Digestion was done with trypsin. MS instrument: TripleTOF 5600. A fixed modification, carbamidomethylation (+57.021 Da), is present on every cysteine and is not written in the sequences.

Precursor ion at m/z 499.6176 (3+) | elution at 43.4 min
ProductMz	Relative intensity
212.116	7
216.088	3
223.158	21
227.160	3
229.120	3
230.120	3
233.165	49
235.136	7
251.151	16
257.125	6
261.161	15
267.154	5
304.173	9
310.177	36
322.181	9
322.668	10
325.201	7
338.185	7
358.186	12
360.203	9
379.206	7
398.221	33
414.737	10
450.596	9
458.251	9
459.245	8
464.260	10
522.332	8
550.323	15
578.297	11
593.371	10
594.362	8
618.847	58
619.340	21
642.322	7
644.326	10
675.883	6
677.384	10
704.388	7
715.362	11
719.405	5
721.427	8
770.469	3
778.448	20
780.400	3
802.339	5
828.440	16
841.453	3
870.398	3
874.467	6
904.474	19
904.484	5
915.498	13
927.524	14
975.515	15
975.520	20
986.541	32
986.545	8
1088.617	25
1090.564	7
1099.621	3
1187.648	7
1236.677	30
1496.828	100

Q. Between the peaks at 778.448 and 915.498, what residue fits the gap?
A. Between the peaks lies a gap of 137.050, matching histidine (H), for which the residue mass is 137.059.

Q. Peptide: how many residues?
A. The peptide is 13 residues long.

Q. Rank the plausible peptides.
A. FLHIAHGQALVYK
Conf.: 0.99

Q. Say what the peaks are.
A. 223.158: internal LH-CO | 233.165: a2 | 251.151: internal LH | 257.125: internal GQA | 261.161: b2 | 310.177: y2 | 360.203: b6^2 | 398.221: b3 | 450.596: y12^3 | 458.251: y8^2 | 459.245: internal HIAH | 522.332: y4 | 550.323: y10^2 | 593.371: y5 | 618.847: y11^2 | 704.388: y6-NH3 | 719.405: b6 | 721.427: y6 | 778.448: y7 | 904.484: b8 | 915.498: y8 | 975.515: b9 | 986.541: y9 | 1088.617: b10 | 1099.621: y10 | 1187.648: b11 | 1236.677: y11